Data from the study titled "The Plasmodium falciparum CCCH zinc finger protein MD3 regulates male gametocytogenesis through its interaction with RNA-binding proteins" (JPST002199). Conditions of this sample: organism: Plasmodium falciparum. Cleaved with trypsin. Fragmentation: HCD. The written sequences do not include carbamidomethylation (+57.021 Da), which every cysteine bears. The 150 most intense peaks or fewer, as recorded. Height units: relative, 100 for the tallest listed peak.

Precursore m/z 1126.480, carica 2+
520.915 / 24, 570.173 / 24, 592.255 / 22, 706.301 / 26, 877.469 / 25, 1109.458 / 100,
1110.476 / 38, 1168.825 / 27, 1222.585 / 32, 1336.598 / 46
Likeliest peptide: EDDNNTNLNISNTTNDDNTK, probability 0.60
Observed mass: 2250.945 Da
Fragment matches: 570.173 b5-18 | 592.255 y5 | 706.301 y6 | 1109.458 y10 | 1336.598 y12